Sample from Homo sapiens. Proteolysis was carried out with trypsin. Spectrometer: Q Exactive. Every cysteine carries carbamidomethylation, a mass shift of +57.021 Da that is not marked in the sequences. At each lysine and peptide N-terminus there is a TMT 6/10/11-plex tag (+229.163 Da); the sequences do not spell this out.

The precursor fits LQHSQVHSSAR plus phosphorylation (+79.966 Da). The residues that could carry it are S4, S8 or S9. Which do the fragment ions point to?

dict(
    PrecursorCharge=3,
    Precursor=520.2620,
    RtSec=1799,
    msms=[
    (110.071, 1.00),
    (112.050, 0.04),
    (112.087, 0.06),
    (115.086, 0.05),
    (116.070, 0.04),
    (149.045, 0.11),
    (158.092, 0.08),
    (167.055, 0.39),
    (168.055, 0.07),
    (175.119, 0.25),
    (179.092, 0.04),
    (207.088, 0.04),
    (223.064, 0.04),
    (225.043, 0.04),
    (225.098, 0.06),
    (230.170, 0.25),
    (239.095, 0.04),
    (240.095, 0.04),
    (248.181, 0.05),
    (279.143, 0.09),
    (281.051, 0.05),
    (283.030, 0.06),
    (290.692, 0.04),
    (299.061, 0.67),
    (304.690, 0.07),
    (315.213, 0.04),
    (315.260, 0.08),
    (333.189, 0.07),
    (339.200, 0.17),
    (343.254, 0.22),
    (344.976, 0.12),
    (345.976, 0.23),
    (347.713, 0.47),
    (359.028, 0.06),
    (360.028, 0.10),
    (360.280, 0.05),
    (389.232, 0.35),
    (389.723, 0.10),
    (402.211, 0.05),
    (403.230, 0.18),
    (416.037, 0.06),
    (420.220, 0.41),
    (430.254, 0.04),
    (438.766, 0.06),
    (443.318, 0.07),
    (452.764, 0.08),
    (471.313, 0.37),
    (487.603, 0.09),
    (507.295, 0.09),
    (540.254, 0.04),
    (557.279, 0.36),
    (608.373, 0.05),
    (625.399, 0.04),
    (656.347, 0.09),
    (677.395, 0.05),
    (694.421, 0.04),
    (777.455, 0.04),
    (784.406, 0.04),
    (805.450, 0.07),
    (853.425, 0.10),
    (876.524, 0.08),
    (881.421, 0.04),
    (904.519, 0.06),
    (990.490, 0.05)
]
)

Ion(s) y5(2+) at 279.143, y4 at 420.220 and y5 at 557.279: match for S4, no match for S8. Looking at y5(2+) at 279.143, y4 at 420.220 and y5 at 557.279, the match is with S4, not with S9. The answer is S4, corresponding to LQHS(+79.97)QVHSSAR.

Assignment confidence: 99%
Peak annotations:
* 110.071 = immonium H
* 112.087 = immonium R-NH3
* 158.092 = y1-NH3
* 175.119 = y1
* 207.088 = internal HS-H2O
* 225.098 = internal HS
* 230.170 = tag ion
* 279.143 = y5(2+)
* 304.690 = b3(2+)
* 315.260 = a1
* 333.189 = y3
* 339.200 = b4-H3PO4(2+)
* 343.254 = b1
* 402.211 = y4-H2O
* 403.230 = b5-H3PO4(2+)
* 420.220 = y4
* 443.318 = a2
* 452.764 = b6-H3PO4(2+)
* 471.313 = b2
* 487.603 = parent-H3PO4(3+)
* 540.254 = y5-NH3
* 557.279 = y5
* 608.373 = b3
* 656.347 = y6
* 677.395 = b4-H3PO4
* 784.406 = y7
* 805.450 = b5-H3PO4
* 853.425 = y8-H3PO4
* 904.519 = b6-H3PO4
* 990.490 = y9-H3PO4